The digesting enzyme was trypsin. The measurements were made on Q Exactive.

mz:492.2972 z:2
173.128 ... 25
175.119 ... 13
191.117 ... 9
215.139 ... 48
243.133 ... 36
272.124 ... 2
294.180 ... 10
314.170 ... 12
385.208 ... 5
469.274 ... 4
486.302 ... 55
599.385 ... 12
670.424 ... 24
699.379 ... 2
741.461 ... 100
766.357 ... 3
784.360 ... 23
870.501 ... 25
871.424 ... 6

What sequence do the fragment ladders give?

Precursor m/z = 492.2972, charge = 2+, neutral mass = 982.580 Da.

Take water plus a proton (19.018) as the start and read the y series from the C-terminus:
y1 175.119: +156.101 = R
y? 486.302: +311.183 = a stretch that the mass alone does not identify
y? 599.385: +113.083 = L/I
y? 670.424: +71.039 = A
y? 741.461: +71.037 = A
y? 870.501: +129.040 = a mass that would fit E
What is left from the last y ion to MH+: 113.09 = L/I

Stepping through the b ions from the N-terminus, beginning from a proton (1.007):
b2 243.133: +242.126 = possibly E + L/I, or K + N
b3 314.170: +71.037 = A
b4 385.208: +71.038 = A

So far the sequence reads L<gap 129.040>AAL<gap 311.183>R, with masses in place of the unread parts. L is written for L/I.

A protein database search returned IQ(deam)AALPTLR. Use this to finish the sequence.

Q(deam) weighs 129.043, for the gap of 129.040.
PTL weighs 311.185, for the gap of 311.183.
Whole peptide: calculated 982.581 Da, measured 982.580.

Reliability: 0.99
Identified fragments: [(175.119, "y1"), (486.302, "y4"), (599.385, "y5"), (670.424, "y6"), (741.461, "y7"), (870.501, "y8"), (243.133, "b2"), (314.170, "b3"), (385.208, "b4"), (469.274, "y4-NH3"), (215.139, "a2"), (272.124, "Q(deam)AA internal")]